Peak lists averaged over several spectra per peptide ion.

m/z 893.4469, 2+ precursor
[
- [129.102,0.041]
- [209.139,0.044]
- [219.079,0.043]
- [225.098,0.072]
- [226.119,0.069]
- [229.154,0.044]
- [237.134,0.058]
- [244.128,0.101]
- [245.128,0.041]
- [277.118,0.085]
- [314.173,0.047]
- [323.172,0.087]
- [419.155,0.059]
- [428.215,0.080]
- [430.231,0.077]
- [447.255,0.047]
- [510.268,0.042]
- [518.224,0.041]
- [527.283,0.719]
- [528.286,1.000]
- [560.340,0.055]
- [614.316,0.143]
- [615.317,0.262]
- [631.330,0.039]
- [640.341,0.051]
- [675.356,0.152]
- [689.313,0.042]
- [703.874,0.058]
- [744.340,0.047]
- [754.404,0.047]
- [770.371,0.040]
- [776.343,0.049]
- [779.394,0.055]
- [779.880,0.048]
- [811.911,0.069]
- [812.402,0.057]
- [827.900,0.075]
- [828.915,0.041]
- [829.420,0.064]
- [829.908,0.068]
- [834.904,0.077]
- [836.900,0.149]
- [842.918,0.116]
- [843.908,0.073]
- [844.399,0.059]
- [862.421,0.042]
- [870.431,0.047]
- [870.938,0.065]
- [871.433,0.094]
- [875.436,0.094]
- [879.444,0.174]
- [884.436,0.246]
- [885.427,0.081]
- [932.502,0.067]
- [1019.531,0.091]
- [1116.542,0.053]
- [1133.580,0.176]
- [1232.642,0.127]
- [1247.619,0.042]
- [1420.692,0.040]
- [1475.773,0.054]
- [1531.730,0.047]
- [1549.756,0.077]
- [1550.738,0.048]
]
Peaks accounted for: 447.255 is y4 | 560.340 is y5 | 932.502 is y9 | 1019.531 is y10 | 510.268 is y10++ | 1133.580 is y11 | 1232.642 is y12 | 1475.773 is y15 | 843.908 is y16++ | 129.102 is y1-H2O | 229.154 is y2-NH3 | 430.231 is y4-NH3 | 1116.542 is y11-NH3 | 834.904 is y16-H2O++ | 884.436 is p-H2O++ | 844.399 is y16++ 13C
Best candidate: VY(+47.98)SGVVNSGDTVLNSVK (99%)
Protein match: Elongation factor G (fusA, P0A6M8); Stretches of unproven order: S3-V5, G9-V12, N14-K17

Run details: This one is from Escherichia coli. Fragmentation by HCD.